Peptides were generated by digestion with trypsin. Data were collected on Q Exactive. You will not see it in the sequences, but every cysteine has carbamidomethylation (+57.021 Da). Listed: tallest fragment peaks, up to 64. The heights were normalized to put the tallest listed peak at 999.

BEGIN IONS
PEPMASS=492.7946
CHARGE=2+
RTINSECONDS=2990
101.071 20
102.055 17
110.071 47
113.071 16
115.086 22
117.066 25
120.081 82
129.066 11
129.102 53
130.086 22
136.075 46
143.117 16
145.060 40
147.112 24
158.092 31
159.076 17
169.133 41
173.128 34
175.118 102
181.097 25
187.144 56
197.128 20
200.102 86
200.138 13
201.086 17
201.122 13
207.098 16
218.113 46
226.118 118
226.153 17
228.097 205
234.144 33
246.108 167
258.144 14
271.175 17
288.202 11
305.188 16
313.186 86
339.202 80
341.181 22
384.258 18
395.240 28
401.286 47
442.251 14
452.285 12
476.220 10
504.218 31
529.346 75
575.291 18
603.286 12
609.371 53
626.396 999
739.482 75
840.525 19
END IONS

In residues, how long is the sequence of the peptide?
9 residues.

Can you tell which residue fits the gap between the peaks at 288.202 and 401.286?
The residue mass of leucine or isoleucine (L/I) is 113.084, which matches the gap of 113.084.

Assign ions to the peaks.
175.118: y1 | 288.202: y2 | 401.286: y3 | 529.346: y4 | 626.396: y5 | 739.482: y6 | 840.525: y7 | 145.060: b2 | 246.108: b3 | 158.092: y1-NH3 | 271.175: y2-NH3 | 384.258: y3-NH3 | 609.371: y5-NH3 | 305.188: y5-NH3++ | 228.097: b3-H2O | 341.181: b4-H2O | 117.066: a2 | 218.113: a3 | 159.076: internal GT | 226.118: internal PQ | 339.202: internal LPQ | 452.285: internal LPQL | 101.071: immonium Q

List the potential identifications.
#1 SGTLPQLLR [0.99]

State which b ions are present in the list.
b2 and b3.

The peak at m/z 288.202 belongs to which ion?
The peak at m/z 288.202 is the ion y2, which here means the last 2 residues (LR), charge 1+.

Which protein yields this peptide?
C-terminal processing peptidase (HMPREF9195_00595, A0AA87NSE1, Treponema medium), residues 464 to 472.